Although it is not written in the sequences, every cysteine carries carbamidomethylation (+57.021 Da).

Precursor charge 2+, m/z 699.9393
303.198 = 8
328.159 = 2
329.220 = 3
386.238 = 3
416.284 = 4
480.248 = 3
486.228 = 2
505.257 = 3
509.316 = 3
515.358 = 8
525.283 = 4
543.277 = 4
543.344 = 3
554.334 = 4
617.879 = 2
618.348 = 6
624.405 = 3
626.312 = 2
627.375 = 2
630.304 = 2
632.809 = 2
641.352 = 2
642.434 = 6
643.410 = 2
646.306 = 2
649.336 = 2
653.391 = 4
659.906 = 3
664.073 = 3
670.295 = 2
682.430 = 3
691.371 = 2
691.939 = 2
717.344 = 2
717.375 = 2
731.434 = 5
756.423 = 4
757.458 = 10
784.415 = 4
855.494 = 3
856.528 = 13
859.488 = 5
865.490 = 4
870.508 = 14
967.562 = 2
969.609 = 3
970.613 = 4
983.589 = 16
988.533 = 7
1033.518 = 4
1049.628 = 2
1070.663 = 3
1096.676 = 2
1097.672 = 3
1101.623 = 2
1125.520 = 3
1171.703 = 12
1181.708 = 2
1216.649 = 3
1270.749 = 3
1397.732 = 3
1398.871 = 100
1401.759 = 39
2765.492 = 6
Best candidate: KVTTLVNNIIVGK [0.99]
Monoisotopic mass: 1397.8606 Da | Precursor error: +2.5 ppm | Explained intensity: 55% | Observed mass: 1397.864 Da | Stretches of unproven order: V11-K13
Fragment assignments:
- y3, 303.198
- internal-VNN, 328.159
- b3, 329.220
- y4, 416.284
- a5, 515.358
- b5, 543.344
- b12-H2O 2+, 617.879
- b6-H2O, 624.405
- y12-NH3 2+, 627.375
- y6, 643.410
- y7, 757.458
- y8, 856.528
- b8, 870.508
- y9, 969.609
- y9 isotope, 970.613
- b9, 983.589
- y10, 1070.663
- b10, 1096.676
- y11, 1171.703
- y12, 1270.749
- parent, 1398.871

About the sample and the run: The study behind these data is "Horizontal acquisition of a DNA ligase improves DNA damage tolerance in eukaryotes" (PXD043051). The specimen is from Adineta vaga. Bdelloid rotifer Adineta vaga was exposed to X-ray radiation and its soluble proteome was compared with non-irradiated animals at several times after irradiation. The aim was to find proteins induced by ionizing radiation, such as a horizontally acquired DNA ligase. Recorded for this sample: material: whole animal soluble protein extract. Enzyme: trypsin. What were the spectra measured on? timsTOF Pro.